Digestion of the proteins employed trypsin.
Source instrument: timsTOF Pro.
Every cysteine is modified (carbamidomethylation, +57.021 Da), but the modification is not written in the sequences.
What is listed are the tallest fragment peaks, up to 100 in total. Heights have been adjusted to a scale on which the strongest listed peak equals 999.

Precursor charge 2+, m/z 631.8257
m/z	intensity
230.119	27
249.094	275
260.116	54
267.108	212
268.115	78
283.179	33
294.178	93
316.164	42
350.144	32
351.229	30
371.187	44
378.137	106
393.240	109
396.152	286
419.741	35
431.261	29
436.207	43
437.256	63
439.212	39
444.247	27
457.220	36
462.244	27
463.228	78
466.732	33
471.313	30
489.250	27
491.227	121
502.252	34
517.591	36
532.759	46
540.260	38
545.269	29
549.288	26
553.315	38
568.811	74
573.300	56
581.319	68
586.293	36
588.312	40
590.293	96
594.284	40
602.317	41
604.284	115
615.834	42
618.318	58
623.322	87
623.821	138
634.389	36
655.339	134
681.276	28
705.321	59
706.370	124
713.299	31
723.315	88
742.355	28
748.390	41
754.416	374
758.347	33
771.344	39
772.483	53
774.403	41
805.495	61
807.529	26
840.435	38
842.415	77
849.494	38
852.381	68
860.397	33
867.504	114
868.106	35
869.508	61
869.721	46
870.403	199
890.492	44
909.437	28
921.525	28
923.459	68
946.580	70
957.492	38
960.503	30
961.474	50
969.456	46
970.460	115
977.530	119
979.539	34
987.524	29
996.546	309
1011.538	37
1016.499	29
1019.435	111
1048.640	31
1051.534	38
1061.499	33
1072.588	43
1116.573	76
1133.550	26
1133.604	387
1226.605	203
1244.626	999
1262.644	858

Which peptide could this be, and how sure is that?
EHEIVDFVFK
How sure: 99%

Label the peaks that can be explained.
precursor	1262.644
y9	1133.604
y6	754.416
y8	996.546
b3	396.152
b2-H2O	249.094
b2	267.108
b7	870.403
y5	655.339
b4-H2O	491.227
y7	867.504
b3-H2O	378.137
b5-H2O	590.293
y2	294.178
precursor-NH3(2+)	623.322
y9-NH3	1116.573
b7-H2O	852.381
b6-H2O	705.321
b8	969.456
y7-H2O	849.494

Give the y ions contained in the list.
y2, y5, y6, y7, y8 and y9.

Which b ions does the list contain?
b2, b3, b7 and b8.

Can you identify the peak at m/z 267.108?
m/z 267.108 is due to b2, that is, the first 2 residues (EH), charge 1+.

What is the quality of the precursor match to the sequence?
The theoretical value, m/z 631.8244, yields a relative error of +2.0 ppm.